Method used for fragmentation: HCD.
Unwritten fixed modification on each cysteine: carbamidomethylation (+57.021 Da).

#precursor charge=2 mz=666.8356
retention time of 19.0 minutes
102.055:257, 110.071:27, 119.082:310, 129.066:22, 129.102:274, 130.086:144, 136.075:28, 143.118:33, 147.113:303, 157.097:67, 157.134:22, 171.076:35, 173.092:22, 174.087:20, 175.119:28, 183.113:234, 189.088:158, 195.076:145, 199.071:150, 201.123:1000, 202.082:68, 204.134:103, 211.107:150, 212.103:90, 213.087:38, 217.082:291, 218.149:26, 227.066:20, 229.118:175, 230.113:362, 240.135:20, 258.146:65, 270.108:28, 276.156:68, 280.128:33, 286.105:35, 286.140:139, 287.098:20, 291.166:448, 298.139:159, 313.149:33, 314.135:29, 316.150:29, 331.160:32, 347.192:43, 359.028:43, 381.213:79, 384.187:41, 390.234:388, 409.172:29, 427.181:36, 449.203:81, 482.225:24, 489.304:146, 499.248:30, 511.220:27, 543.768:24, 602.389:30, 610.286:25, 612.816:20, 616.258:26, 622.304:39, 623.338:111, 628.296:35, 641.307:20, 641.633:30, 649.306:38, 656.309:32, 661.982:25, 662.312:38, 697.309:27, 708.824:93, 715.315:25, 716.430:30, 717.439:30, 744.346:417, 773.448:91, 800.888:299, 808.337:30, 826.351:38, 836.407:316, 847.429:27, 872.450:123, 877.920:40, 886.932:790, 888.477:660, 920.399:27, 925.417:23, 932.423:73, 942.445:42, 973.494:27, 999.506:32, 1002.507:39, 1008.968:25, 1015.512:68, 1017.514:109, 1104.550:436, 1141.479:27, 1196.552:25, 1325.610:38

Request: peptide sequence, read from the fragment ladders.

In neutral form, the 2+ precursor at m/z 666.8356 has a mass of 1331.657 Da.

Starting from water plus a proton (19.018), the y series reads from the C-terminus:
y1 147.113: +128.095 = K
y2 204.134: +57.021 = G
y3 291.166: +87.032 = S
y4 390.234: +99.068 = V
y5 489.304: +99.070 = V
y6 602.389: +113.085 = L/I
y7 716.430: +114.041 = N
y8 773.448: +57.018 = G
y9 888.477: +115.029 = perhaps D
y10 1017.514: +129.037 = E
y11 1104.550: +87.036 = S
Taking the last y ion from MH+ leaves 228.11 = a gap consistent with D + L/I, or E + V

b series (read from the N-terminus; start 1.007, a proton):
b2 229.118: +228.111 = a gap consistent with D + L/I, or E + V, or M + P
b3 316.150: +87.032 = S

Combined: [228.111]SE[115.029]GNLVVSGK. These steps give only the mass of each gap. Mass does not tell L from I, so L stands for either.

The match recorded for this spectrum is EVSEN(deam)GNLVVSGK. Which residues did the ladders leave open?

228.111 = EV (calculated 228.111)
115.029 = N(deam) (calculated 115.027)
Total: 1331.657 Da calculated, 1331.657 Da from the precursor.

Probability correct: 0.99
Matched peaks:
a1 102.055
y1-H2O 129.102
y1-NH3 130.086
y1 147.113
internal-SE-CO 189.088
internal-SE-H2O 199.071
a2 201.123
y2 204.134
b2-H2O 211.107
internal-SE 217.082
b2 229.118
internal-N(deam)GN 287.098
y3 291.166
b3-H2O 298.139
b3 316.150
y4 390.234
b4-H2O 427.181
y5 489.304
y11-H2O++ 543.768
y6 602.389
y7 716.430
y8 773.448
b8-H2O 826.351
y9 888.477
b9-H2O 925.417
y10-H2O 999.506
y10 1017.514
y11 1104.550